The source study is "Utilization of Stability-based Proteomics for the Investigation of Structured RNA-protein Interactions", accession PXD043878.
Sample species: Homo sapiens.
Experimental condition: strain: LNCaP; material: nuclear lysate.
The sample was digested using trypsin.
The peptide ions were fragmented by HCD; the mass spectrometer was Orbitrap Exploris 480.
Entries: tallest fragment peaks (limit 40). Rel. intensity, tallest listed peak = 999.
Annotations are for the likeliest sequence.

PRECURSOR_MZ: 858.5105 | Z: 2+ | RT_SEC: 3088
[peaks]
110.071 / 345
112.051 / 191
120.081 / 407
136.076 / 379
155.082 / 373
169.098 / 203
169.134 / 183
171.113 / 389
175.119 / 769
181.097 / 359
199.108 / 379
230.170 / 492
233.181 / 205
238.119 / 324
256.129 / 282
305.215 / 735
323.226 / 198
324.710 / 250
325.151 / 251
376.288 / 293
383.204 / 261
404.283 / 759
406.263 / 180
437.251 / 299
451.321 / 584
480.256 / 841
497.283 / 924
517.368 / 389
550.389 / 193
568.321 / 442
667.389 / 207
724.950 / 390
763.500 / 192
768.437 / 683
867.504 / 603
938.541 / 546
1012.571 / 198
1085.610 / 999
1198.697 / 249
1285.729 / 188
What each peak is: 451.321: y1 +K(+304.21), 550.389: y2 +V, 763.500: y5 +GGV, 404.283: b1 +(+304.21)-V, 517.368: b2 +L, 376.288: a1, 120.081: immonium F, 305.215: tag ion
Possible peptides:
1. (+304.21)-VLFSSN(+0.98)GGVVK(+304.21) (probable)
Mods: a TMTpro tag on the N-terminus, deamidation on N6 and a TMTpro tag on K11
Elemental formula: C66[13C]14H132N14[15N]4O22
Precursor error: -2.9 ppm
Share of listed intensity explained: 22%
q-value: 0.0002
From protein: Polypyrimidine tract-binding protein 1 (PTBP1, P26599)
Position in protein: 498-508
Measured neutral mass: 1715.006 Da